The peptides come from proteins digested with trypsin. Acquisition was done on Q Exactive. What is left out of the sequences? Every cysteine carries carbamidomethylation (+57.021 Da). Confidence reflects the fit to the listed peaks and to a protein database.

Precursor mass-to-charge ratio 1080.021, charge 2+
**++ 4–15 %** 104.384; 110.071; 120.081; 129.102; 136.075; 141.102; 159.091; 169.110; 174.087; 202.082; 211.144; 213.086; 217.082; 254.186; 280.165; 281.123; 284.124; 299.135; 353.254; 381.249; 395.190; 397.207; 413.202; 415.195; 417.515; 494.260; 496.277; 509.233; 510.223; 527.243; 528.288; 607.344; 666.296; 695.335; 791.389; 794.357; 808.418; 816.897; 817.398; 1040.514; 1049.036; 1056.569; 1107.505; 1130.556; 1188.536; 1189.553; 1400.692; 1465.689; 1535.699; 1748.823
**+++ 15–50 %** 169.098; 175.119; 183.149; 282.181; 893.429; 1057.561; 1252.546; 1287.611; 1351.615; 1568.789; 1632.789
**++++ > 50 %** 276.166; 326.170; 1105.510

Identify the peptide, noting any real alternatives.
1. NSPIDPAIVM[+15.9949]PDVQSSTDTR, 99%

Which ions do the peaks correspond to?
141.102 int. PA-CO, 169.098 int. PA, 174.087 a2, 175.119 y1, 183.149 int. PI-CO, 202.082 b2, 211.144 int. PI, 213.086 int. DP, 217.082 int. TD, 276.166 y2, 281.123 b3-H2O, 282.181 int. PAI, 284.124 int. DPA, 299.135 b3, 326.170 int. PID, 381.249 int. PAIV, 395.190 b4-NH3, 397.207 int. IDPA, 413.202 int. SPID, 494.260 int. PIDPA, 509.233 b5-H2O, 510.223 b5-NH3, 527.243 b5, 607.344 int. PIDPAI, 695.335 b7, 791.389 b8-NH3, 794.357 y7, 808.418 b8, 816.897 y15^2+, 817.398 y15^2+ iso1, 893.429 y8, 1105.510 y10, 1252.546 y11, 1287.611 y12-CH4SO, 1351.615 y12, 1400.692 y13-CH4SO, 1568.789 y15-CH4SO, 1632.789 y15

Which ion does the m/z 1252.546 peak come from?
The annotation at m/z 1252.546 is y11, which stands for the last 11 residues (MPDVQSSTDTR), charge 1+.

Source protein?
GTP cyclohydrolase FolE2 (folE2, Q7WL36), residues 2 to 21.